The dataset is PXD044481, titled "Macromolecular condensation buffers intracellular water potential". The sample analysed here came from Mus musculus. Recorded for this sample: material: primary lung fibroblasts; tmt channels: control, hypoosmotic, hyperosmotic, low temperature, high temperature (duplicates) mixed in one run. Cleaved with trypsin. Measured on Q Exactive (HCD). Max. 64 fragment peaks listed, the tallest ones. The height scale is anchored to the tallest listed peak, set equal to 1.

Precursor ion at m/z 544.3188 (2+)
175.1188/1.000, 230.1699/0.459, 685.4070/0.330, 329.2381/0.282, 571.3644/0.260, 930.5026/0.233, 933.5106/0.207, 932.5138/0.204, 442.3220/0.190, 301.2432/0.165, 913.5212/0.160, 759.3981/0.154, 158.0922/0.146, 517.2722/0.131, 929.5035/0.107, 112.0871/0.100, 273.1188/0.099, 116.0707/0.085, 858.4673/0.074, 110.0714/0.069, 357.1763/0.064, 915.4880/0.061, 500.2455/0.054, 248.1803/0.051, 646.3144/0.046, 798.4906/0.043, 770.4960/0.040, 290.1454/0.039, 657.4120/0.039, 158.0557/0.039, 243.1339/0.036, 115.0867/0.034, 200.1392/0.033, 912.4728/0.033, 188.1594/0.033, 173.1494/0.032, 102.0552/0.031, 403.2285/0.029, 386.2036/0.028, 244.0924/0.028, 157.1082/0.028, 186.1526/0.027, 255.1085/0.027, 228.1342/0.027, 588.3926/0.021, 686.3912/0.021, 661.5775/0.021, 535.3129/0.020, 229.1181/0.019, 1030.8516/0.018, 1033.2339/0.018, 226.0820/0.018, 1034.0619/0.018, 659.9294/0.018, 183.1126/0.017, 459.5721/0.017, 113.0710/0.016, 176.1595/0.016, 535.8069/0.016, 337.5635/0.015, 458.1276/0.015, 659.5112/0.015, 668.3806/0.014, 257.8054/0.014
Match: (tmt)-VLENLDR
How sure: 99%
Elemental formula: C44[13C]4H83N12[15N]O15; Monoisotopic mass: 1086.6236 Da; Precursor mass error: -0.5 ppm; Bond coverage: 6 of 6; Protein: BRI3-binding protein (Bri3bp, Q8BXV2); Neutral mass: 1086.623 Da; Residues the ladder does not order: none
Fragment matches:
102.0552 imm E
112.0871 imm R-NH3
157.1082 y1-H2O
158.0922 y1-NH3
175.1188 y1
200.1392 int(NL-CO)
226.0820 int(EN-H2O)
228.1342 int(NL)
229.1181 int(LD)
230.1699 tag ion
243.1339 int(LE)
244.0924 int(EN)
273.1188 y2-NH3
290.1454 y2
301.2432 a1
329.2381 b1
357.1763 int(LEN)
386.2036 y3-NH3
403.2285 y3
442.3220 b2
500.2455 y4-NH3
517.2722 y4
535.3129 precursor-H2O++
535.8069 precursor-NH3++
571.3644 b3
646.3144 y5
657.4120 a4
668.3806 b4-NH3
685.4070 b4
759.3981 y6
770.4960 a5
798.4906 b5
913.5212 b6